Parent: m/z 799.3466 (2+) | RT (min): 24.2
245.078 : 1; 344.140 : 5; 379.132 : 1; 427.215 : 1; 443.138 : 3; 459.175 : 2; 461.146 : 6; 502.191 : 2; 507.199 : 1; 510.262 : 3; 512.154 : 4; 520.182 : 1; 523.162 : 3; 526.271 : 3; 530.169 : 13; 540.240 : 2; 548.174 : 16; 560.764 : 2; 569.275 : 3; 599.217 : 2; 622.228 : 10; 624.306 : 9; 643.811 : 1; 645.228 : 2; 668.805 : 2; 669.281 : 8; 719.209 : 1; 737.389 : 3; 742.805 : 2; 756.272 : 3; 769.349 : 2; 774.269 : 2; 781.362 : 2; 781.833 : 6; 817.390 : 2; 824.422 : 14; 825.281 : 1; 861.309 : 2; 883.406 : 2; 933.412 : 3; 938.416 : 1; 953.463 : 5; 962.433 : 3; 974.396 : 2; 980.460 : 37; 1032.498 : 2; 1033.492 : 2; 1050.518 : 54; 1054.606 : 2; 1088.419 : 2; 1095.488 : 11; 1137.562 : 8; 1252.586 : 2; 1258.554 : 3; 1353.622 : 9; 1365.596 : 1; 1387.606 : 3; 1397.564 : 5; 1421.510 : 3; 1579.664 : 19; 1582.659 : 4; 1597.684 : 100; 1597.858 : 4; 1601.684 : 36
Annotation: 510.26 y(4), 624.31 y(5), 737.39 y(6), 824.42 y(7), 953.46 y(8), 1050.52 y(9), 1137.56 y(10), 569.28 y(10)++, 1252.59 y(11), 1353.62 y(12), 245.08 b(2), 461.15 b(4), 548.17 b(5), 645.23 b(6), 774.27 b(7), 861.31 b(8), 974.40 b(9), 1088.42 b(10), 1032.50 y(9)-H2O, 1033.49 y(9)-NH3, 560.76 y(10)-NH3++, 668.81 y(12)-NH3++, 443.14 b(4)-H2O, 530.17 b(5)-H2O, 756.27 b(7)-H2O, 520.18 a(5), 1597.68 precursor, 427.22 int PESL
Candidate: EDTDSPESLNSFTR
Reliability: 99%
Alternative assignments: none
Protein: Thioredoxin domain-containing protein (PDIGIT_LOCUS10218, A0A9W4UJH7) | Observed mass: 1596.679 Da | Residues the ladder does not order: E1-D2, S11-R14

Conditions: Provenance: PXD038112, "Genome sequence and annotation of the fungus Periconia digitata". The sample was sourced from Periconia digitata. Experimental condition: strain: Y3 (CNCM I-4278); material: mycelium. The digesting enzyme was trypsin. Instrument for these spectra: timsTOF Pro.